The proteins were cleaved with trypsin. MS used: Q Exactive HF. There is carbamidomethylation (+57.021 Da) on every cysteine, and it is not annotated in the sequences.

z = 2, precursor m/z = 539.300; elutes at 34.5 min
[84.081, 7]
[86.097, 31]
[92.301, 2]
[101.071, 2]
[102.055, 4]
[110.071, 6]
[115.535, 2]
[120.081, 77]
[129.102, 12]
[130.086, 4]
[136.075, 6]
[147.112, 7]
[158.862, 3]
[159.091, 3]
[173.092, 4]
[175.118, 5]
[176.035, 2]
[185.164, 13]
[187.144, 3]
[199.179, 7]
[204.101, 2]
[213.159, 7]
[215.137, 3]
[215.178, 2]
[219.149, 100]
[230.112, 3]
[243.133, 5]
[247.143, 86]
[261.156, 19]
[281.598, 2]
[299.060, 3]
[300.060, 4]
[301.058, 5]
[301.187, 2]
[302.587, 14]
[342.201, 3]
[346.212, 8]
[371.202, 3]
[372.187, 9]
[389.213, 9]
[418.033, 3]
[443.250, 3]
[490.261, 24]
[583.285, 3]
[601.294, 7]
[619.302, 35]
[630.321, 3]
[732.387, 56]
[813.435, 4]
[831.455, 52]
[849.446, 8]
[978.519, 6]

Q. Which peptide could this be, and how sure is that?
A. VFVIETQGGK (near certain)

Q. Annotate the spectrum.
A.
84.081,K-NH3 immonium
86.097,L/I immonium
101.071,Q immonium
102.055,E immonium
120.081,F immonium
129.102,y1-H2O
130.086,y1-NH3
147.112,y1
185.164,int VI-CO
213.159,int VI
215.137,int IE-CO
219.149,a2
230.112,int TQ
243.133,int IE
247.143,b2
261.156,y3
342.201,int VIE
346.212,b3
371.202,y4-H2O
372.187,y4-NH3
389.213,y4
443.250,int VIET
490.261,y5
601.294,y6-H2O
619.302,y6
732.387,y7
831.455,y8
978.519,y9

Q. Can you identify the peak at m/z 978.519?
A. The m/z 978.519 peak is y9, meaning the last 9 residues (FVIETQGGK), charge 1+.

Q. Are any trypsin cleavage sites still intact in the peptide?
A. Count: 0.